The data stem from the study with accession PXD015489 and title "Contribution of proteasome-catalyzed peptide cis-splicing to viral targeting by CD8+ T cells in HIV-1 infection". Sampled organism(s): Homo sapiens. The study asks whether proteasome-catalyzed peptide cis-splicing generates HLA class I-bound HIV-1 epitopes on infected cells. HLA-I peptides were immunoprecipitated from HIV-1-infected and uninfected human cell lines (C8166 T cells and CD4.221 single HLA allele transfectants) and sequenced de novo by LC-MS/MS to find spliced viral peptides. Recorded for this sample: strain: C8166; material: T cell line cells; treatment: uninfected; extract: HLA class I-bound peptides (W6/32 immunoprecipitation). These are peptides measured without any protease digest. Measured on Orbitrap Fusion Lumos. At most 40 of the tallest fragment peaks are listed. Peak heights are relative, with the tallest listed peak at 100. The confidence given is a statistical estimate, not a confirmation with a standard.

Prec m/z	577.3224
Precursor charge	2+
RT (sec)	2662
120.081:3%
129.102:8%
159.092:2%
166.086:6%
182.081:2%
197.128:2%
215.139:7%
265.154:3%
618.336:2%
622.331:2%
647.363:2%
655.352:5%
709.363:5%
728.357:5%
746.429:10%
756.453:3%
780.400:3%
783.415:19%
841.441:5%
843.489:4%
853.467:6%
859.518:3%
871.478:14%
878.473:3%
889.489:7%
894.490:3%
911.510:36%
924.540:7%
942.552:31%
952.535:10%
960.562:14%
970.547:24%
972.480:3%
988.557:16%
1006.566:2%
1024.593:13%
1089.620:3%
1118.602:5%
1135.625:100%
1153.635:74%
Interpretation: ELKQRFSVF
Confidence: high, 99%
PTMs: none
Formula: C54H84N14O14
Monoisotopic mass: 1152.6291 Da
Precursor mass error: +1.0 ppm
Protein match: Peroxisome proliferator-activated receptor gamma coactivator-related protein 1 (PPRC1, Q5VV67)
Position in protein: 1558-1566
Assigned peaks: 1153.64 [p], 911.51 [y7], 970.55 [b8-18], 783.42 [y6], 988.56 [b8], 960.56 [a8], 871.48 [b7-18], 1024.59 [y8], 215.14 [a2], 889.49 [b7], 166.09 [y1], 655.35 [y5], 265.15 [y2], 120.08 [immonium F], 894.49 [y7-17]